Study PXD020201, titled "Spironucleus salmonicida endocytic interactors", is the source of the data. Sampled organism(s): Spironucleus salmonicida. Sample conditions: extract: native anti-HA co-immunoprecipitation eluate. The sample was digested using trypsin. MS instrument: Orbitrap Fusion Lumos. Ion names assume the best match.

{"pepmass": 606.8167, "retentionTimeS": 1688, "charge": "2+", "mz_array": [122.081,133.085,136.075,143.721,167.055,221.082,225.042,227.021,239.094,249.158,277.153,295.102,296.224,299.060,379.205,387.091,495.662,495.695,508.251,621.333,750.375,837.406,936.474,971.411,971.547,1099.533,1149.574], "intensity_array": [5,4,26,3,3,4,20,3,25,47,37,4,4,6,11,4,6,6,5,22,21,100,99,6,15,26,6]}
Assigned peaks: 136.08 [imm Y], 249.16 [a2+], 277.15 [b2+], 379.21 [y3+], 508.25 [y4+], 621.33 [y5+], 750.38 [y6+], 837.41 [y7+], 936.47 [y8+], 1099.53 [y9+]
Peptide candidates:
- IYVSELEFGR (99%)
Modifications: none
Chemical formula: C56H85N13O17
Error: +0.2 ppm
Share of listed intensity explained: 76%
Bond coverage: 7 of 9
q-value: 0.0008
Precursor neutral mass: 1211.619 Da
Order not fixed by the main ion series: F8-R10